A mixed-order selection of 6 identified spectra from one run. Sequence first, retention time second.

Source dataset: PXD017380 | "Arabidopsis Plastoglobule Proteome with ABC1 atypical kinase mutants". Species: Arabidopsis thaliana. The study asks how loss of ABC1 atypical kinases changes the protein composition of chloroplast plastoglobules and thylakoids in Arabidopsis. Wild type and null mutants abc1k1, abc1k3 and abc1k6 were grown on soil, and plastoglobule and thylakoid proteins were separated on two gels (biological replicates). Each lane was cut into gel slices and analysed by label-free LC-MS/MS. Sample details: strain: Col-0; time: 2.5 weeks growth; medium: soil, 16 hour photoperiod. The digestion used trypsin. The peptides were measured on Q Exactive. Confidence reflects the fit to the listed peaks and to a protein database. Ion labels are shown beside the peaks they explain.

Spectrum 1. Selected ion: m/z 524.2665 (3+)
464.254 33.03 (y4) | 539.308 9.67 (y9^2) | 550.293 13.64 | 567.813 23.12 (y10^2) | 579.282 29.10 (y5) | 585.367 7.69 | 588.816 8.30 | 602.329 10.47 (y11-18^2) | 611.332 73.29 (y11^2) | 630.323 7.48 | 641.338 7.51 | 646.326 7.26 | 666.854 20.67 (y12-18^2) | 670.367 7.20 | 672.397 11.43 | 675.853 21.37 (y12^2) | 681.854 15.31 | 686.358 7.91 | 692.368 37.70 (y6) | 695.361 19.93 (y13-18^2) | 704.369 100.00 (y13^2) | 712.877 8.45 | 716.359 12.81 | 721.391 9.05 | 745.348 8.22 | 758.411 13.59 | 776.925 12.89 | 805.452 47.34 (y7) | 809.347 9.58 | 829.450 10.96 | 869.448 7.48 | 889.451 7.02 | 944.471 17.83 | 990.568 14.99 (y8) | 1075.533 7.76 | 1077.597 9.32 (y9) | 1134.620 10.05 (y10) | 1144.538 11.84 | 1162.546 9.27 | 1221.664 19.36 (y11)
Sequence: YGESGSK(+57.02)LIDMSVK
Certainty: 0.90
Retention time: 30.8 min

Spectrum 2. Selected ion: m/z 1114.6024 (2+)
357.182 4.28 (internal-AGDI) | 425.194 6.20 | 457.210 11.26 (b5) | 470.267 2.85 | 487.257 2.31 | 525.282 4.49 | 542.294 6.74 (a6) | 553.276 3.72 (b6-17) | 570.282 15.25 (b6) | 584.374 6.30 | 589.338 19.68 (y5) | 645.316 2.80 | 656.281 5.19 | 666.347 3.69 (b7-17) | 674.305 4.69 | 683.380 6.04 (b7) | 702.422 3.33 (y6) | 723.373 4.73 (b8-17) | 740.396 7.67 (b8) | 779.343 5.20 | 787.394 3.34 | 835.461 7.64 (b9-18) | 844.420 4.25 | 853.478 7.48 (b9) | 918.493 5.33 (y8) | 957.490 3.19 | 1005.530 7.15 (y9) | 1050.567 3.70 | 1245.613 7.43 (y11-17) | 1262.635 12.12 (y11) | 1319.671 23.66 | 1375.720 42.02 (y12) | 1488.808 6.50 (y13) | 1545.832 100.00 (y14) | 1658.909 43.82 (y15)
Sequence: NVAGDIIGIIQESSEIKPTPF
Certainty: 0.99
Retention time: 50.3 min

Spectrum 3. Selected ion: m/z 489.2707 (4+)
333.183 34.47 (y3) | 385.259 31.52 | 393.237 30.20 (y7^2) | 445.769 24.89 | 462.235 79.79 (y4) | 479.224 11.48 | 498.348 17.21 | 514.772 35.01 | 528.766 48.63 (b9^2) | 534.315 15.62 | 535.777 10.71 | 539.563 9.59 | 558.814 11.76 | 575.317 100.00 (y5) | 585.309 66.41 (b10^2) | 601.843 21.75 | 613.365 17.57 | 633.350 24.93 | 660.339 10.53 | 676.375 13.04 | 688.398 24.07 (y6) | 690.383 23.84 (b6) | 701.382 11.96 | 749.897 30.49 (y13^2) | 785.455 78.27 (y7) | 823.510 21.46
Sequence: VVEKPHNDHLPLLEASR
Certainty: 0.99
Retention time: 27.0 min

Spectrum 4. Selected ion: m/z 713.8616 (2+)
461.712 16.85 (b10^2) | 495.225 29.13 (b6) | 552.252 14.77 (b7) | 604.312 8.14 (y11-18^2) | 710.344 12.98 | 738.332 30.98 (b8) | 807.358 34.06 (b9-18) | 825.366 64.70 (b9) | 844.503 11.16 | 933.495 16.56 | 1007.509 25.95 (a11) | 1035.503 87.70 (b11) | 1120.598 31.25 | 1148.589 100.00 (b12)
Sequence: SGGHGVGWSPIIPY
Certainty: 0.99
Retention time: 39.5 min

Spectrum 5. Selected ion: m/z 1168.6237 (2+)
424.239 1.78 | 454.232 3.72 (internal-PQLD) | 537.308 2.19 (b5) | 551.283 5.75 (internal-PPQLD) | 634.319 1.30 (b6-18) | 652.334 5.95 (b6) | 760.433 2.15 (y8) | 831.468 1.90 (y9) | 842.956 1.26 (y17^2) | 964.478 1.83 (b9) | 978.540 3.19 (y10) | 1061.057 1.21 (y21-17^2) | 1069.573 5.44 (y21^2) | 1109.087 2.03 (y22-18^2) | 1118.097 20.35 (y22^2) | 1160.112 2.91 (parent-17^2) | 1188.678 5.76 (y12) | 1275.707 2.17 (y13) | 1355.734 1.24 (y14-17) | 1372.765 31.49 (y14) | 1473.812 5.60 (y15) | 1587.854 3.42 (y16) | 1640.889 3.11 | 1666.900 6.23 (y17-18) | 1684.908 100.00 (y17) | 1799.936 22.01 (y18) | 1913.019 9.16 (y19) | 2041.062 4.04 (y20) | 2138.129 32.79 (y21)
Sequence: TPPQLDPNTPSPIFAGSTGGLLR
Certainty: 0.99
Retention time: 40.6 min

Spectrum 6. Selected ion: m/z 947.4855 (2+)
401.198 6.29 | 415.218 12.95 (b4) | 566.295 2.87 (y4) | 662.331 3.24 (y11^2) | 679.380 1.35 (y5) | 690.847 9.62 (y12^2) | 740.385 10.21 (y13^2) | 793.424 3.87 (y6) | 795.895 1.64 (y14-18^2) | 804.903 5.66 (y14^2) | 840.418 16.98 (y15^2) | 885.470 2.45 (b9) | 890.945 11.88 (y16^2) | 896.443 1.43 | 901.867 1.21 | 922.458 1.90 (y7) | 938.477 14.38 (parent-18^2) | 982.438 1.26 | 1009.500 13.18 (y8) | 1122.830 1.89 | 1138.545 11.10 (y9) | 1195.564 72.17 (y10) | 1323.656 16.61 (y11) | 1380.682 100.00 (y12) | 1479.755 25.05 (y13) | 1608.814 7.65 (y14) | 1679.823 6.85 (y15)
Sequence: ITAEVGKGESENLYEVR
Certainty: 0.99
Retention time: 29.8 min